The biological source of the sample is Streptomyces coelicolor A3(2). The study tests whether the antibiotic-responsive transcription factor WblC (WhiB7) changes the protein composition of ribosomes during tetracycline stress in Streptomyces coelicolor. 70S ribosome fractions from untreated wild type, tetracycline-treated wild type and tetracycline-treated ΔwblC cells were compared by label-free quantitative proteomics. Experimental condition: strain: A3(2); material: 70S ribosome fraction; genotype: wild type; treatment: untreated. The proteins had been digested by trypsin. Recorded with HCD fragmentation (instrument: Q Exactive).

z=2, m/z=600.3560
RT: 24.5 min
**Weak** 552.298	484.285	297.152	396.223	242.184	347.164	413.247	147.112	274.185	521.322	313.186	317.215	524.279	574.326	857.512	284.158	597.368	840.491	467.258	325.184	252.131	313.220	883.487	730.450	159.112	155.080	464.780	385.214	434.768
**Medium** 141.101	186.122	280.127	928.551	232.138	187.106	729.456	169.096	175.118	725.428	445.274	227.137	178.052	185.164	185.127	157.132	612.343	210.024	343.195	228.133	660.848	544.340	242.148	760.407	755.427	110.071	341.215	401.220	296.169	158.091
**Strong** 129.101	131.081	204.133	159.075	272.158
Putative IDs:
1) SALAQK[+57.0215]VGALKG (probable, 90%)
Mods: carbamidomethylation on K6
Theoretical neutral mass: 1198.7034 Da
Precursor error: -4.9 ppm
Bond coverage: 8 of 11
Source protein: Small ribosomal subunit protein bS20 (rpsT, Q9RDM3)
Position in protein: 77-88
Taxon: Streptomyces coelicolor
Observed mass: 1198.697 Da
Annotation: a2 = 131.081; b2 = 159.075; y2-18 = 186.122; y2-17 = 187.106; y2 = 204.133; int VGA = 228.133; int GAL = 242.148; b3 = 272.158; int LAQ = 313.186; int ALK = 313.220; y3 = 317.215; b4-18 = 325.184; int VGAL = 341.215; b4 = 343.195; int AQK[+57.0215] = 385.214; int QK[+57.0215]V = 413.247; y5 = 445.274; y9^2 = 464.780; int AQK[+57.0215]V = 484.285; y10^2 = 521.322; y6 = 544.340; y7 = 729.456; b7 = 755.427; y8-17 = 840.491; y8 = 857.512; b9 = 883.487; y9 = 928.551